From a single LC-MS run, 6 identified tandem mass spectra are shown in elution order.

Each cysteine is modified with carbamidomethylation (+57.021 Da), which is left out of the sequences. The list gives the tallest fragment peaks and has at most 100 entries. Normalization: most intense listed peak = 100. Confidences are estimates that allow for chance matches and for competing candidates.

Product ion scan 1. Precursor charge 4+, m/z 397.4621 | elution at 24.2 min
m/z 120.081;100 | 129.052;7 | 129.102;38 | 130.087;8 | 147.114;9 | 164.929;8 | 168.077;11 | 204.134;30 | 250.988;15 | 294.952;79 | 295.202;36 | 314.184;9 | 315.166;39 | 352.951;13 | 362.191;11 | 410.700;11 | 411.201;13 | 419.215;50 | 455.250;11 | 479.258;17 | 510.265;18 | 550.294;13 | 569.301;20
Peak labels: 147.114 (y1), 204.134 (y2), 479.258 (y4), 550.294 (y5), 362.191 (b6++), 419.215 (b7++), 129.102 (y1-H2O), 130.087 (y1-NH3), 314.184 (y3-H2O), 315.166 (y3-NH3), 569.301 (b5-NH3), 410.700 (b7-NH3++), 510.265 (b9-H2O++), 120.081 (Imm-F)
First choice: KSEQLHNVTAFQGK, 90%
Formula: C69H111N21O22
Calculated monoisotopic mass: 1585.8213 Da
Backbone bonds with an ion: 6 of 13
Taxon: Homo sapiens

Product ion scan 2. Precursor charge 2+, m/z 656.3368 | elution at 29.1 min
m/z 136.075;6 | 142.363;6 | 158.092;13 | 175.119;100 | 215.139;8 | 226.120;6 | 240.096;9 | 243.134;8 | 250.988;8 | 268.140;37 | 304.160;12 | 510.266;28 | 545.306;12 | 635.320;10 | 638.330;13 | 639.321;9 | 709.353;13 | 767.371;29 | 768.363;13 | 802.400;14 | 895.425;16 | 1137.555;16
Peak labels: 175.119 (y1), 545.306 (y4), 802.400 (y6), 510.266 (b4), 639.321 (b5), 767.371 (b6), 1137.555 (b9), 158.092 (y1-NH3), 215.139 (internal LE-CO), 243.134 (internal LE)
First choice: [Gln->pyro-Glu]-QLEREQEQLR, 90%
Formula: C54H90N18O20
Calculated monoisotopic mass: 1310.6579 Da
Backbone bonds with an ion: 4 of 9
Taxon: Homo sapiens

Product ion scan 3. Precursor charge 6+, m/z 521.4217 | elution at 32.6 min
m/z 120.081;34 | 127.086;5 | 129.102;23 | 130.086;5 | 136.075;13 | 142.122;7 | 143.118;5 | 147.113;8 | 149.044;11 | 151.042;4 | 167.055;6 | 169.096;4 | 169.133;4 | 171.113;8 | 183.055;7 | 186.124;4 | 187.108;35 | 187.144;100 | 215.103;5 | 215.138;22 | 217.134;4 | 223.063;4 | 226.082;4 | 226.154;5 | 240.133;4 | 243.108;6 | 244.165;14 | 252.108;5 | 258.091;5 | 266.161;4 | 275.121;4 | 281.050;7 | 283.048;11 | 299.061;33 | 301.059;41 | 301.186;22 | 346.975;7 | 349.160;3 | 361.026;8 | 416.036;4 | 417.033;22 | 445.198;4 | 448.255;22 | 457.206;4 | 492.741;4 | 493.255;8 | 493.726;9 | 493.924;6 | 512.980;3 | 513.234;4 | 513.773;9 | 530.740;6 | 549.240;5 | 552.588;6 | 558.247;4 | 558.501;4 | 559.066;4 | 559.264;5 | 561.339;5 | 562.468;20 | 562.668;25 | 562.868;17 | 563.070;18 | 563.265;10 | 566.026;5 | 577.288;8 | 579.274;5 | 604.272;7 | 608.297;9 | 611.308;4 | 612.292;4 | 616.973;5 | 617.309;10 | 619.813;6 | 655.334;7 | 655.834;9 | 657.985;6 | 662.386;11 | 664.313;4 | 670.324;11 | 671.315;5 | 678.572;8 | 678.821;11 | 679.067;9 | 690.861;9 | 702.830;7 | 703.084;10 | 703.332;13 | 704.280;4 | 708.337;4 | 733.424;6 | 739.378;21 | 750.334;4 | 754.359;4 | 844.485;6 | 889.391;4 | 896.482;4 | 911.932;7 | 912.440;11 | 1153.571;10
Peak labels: 147.113 (y1), 244.165 (y2), 301.186 (y3), 448.255 (y4), 561.339 (y5), 662.386 (y6), 733.424 (y7), 896.482 (y8), 1153.571 (y10), 577.288 (y10++), 911.932 (y15++), 608.297 (y15+++), 708.337 (y18+++), 215.138 (b2), 129.102 (y1-H2O), 130.086 (y1-NH3), 226.154 (y2-H2O), 187.144 (a2), 252.108 (internal GGH), 349.160 (internal PGGH), 549.240 (internal PGGHAE), 120.081 (Imm-F), 136.075 (Imm-Y), 912.440 (y15++ iso1)
First choice: TLTPGGHAEHDGKPFCHKPCYATLFGPK, 90%
Formula: C140H207N39O39S2
Calculated monoisotopic mass: 3122.4855 Da
Backbone bonds with an ion: 12 of 27
Taxon: Homo sapiens

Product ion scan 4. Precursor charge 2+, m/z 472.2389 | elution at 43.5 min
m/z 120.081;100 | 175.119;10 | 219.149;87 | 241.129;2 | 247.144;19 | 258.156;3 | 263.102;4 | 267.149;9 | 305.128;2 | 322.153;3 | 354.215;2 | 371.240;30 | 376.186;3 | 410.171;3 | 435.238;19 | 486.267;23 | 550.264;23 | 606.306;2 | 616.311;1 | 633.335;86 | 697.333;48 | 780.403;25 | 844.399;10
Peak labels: 175.119 (y1), 322.153 (y2), 435.238 (y3), 550.264 (y4), 697.333 (y5), 844.399 (y6), 247.144 (b2), 258.156 (y2-CH4SO), 305.128 (y2-NH3), 371.240 (y3-CH4SO), 486.267 (y4-CH4SO), 633.335 (y5-CH4SO), 780.403 (y6-CH4SO), 219.149 (a2), 263.102 (internal FD), 376.186 (internal FDL), 410.171 (internal FFD), 120.081 (Imm-F)
First choice: VFFDLM[Oxidation]R, 99%
Formula: C44H66N10O11S
Calculated monoisotopic mass: 942.4633 Da
Backbone bonds with an ion: 6 of 6

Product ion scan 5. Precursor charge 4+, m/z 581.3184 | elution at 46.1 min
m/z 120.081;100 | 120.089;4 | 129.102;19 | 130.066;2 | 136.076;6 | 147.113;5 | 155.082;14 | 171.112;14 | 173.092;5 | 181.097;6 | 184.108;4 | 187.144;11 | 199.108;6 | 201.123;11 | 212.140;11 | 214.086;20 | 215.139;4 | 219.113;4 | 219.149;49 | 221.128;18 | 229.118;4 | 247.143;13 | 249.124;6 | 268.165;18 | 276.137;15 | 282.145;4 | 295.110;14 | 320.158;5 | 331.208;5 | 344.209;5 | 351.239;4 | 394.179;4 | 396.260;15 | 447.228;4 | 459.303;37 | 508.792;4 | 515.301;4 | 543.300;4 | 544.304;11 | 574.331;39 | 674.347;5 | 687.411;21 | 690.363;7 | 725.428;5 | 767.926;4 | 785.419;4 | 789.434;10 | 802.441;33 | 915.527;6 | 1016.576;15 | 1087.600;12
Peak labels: 147.113 (y1), 459.303 (y4), 574.331 (y5), 687.411 (y6), 344.209 (y6++), 802.441 (y7), 915.527 (y8), 1016.576 (y9), 508.792 (y9++), 1087.600 (y10), 544.304 (y10++), 247.143 (b2), 394.179 (b3), 789.434 (b7), 129.102 (y1-H2O), 785.419 (y7-NH3), 219.149 (a2), 155.082 (internal PG), 171.112 (internal GL), 173.092 (internal AT), 181.097 (internal PT-H2O), 187.144 (internal TL-CO), 199.108 (internal PT), 201.123 (internal LD-CO), 215.139 (internal TL), 219.113 (internal FA), 221.128 (internal TF-CO), 229.118 (internal LD), 249.124 (internal TF), 268.165 (internal PGL), 276.137 (internal M[Oxidation]K), 295.110 (internal FM[Oxidation]), 320.158 (internal TFA), 396.260 (internal KPGL), 120.081 (Imm-F)
First choice: VFM[Oxidation]KPGLPTTFATLDIDGVRK, 99%
Formula: C106H172N26O30S
Calculated monoisotopic mass: 2321.2453 Da
Backbone bonds with an ion: 11 of 20
Taxon: Homo sapiens

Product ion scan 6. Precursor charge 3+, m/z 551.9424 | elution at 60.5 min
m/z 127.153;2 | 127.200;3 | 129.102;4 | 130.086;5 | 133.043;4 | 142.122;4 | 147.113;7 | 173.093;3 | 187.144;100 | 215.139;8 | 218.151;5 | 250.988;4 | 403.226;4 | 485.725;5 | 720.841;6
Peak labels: 147.113 (y1), 187.144 (y3++), 720.841 (y11++), 129.102 (y1-H2O), 130.086 (y1-NH3), 133.043 (Imm-C(cam))
First choice: VNHFFCEM[Oxidation]LSLLK, 90%
Formula: C75H116N18O20S2
Calculated monoisotopic mass: 1652.8055 Da
Backbone bonds with an ion: 3 of 12
Taxon: Homo sapiens

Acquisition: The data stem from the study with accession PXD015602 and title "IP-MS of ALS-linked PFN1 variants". Organism: Homo sapiens. Experimental condition: extract: immunoprecipitation of PFN1; genotype: wild-type PFN1. The enzyme used for digestion was trypsin. Fragment spectra were generated by HCD and measured on Q Exactive.